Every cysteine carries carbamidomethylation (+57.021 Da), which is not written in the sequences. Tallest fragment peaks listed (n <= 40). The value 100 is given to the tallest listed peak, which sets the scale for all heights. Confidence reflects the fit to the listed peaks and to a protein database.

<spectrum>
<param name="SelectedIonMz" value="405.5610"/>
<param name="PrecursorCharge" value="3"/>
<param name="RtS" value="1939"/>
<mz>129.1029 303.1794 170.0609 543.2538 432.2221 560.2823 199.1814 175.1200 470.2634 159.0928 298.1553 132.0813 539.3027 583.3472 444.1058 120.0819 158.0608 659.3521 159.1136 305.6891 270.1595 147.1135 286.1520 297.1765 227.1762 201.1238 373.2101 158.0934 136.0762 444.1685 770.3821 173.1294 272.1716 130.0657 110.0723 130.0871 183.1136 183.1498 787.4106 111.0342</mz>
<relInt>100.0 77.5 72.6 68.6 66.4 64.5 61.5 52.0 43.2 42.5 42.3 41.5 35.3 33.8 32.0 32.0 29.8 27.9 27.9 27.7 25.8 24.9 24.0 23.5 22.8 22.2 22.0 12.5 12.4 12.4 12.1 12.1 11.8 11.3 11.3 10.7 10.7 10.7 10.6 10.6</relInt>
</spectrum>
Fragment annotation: 303.1794 -> y2; 543.2538 -> y4-NH3; 432.2221 -> y3; 560.2823 -> y4; 175.1200 -> y1; 159.0928 -> immonium W; 298.1553 -> b2-NH3; 539.3027 -> b4-NH3; 659.3521 -> y5; 286.1520 -> y2-NH3; 297.1765 -> b2-H2O; 158.0934 -> b2^2; 770.3821 -> y6-NH3; 787.4106 -> y6
Ranked matches:
#1 WKLQVQEQR: 99%
Modifications: none
Theoretical neutral mass: 1213.6568 Da
Matched intensity: 43%
Order not fixed by the main ion series: W1-K2

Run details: Species sampled: Homo sapiens. The digest was prepared with trypsin. Fragmented using HCD.